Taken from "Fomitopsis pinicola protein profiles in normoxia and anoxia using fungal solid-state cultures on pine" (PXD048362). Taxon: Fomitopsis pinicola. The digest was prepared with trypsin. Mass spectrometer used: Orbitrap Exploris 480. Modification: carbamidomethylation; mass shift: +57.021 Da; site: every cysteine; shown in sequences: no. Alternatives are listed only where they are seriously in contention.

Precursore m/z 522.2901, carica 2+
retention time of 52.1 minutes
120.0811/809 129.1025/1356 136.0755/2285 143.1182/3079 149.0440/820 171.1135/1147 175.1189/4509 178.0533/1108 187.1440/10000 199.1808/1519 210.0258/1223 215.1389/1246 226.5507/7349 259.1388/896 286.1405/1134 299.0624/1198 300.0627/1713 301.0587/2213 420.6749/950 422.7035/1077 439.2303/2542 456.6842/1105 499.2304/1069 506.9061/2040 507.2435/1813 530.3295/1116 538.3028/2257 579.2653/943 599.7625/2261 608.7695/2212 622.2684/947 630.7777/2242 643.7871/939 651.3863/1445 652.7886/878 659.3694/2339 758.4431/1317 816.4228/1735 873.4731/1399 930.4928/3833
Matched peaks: a(2) = 143.1182, b(2) = 171.1135, y(1) = 175.1189, b(3) = 286.1405, y(4) = 530.3295, y(5) = 659.3694, y(6) = 758.4431, y(7) = 873.4731, y(8) = 930.4928
Peptide call: IGDVEILER
ID confidence: 0.99
Could also be: none in contention
Modifications: none
Theoretical neutral mass: 1042.5659 Da
Cleavages seen: 6 of 8
Residues whose order the peaks leave open: I6-E8